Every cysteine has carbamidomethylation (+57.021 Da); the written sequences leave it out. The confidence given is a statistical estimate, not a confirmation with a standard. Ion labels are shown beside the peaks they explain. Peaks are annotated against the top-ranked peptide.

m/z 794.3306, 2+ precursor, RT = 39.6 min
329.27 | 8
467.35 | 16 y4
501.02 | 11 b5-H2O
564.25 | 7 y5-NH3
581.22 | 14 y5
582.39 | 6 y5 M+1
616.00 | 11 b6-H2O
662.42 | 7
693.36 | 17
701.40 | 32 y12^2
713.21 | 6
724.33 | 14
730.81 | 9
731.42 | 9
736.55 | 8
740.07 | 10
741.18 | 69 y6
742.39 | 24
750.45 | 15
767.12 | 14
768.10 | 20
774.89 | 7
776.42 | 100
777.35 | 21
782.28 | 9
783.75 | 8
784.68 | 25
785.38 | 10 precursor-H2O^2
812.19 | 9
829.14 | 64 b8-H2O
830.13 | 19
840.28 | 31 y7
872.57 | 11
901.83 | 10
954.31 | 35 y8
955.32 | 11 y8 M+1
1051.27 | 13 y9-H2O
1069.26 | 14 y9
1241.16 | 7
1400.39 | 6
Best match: EGCGDDNVCNSNLK[+6.0201]
Reliability: 0.99
Competing matches: none close
Molecular formula: C53[13C]6H96N20O27S2 | Calculated mass: 1586.6396 Da | Error: +4.4 ppm | Intensity explained: 46% | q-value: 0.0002 | Order not shown by the fragments: E1-G2, C3-D5, S11-K14

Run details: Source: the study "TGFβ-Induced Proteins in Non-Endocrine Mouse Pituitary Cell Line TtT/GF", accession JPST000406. The sample comes from Mus musculus. The protease used was trypsin. MS/MS acquired on LTQ Orbitrap. The fragment scans are low resolution (about ±0.5 m/z).